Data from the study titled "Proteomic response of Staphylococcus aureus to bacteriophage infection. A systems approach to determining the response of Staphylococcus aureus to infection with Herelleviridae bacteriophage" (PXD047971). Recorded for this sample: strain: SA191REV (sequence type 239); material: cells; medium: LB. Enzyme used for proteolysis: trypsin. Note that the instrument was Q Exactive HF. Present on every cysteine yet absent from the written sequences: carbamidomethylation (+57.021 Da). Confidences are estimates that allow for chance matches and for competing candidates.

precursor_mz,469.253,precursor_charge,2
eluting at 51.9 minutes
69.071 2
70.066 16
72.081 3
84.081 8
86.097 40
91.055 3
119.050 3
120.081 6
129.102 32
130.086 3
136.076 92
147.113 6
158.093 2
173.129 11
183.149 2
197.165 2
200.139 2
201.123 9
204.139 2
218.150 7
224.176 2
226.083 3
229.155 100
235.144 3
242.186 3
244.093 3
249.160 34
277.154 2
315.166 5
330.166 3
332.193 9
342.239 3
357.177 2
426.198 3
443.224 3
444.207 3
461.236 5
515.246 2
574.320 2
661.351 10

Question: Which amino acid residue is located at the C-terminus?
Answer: Residue: lysine (K).

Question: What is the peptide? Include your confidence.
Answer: YISLENAK
Confidence: near certain, 99%
Runners-up: none

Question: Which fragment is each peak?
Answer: immonium Y = 136.076, immonium L/I = 86.097, a2 = 249.160, y1-18 = 129.102, y6 = 661.351, y2-17 = 201.123, y3 = 332.193, immonium K-17 = 84.081, y2 = 218.150, y1 = 147.113, y4 = 461.236, y3-17 = 315.166, y4-18 = 443.224, int. SLE = 330.166, y4-17 = 444.207, int. EN = 244.093, int. EN-18 = 226.083, y1-17 = 130.086, y5 = 574.320, b2 = 277.154, y2-18 = 200.139, int. LEN = 357.177

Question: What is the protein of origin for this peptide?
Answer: UDP-N-acetylglucosamine--N-acetylmuramyl-(pentapeptide) pyrophosphoryl-undecaprenol N-acetylglucosamine transferase (murG, P65481), residues 66 to 73.

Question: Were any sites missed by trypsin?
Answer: None present.

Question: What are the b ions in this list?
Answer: b2.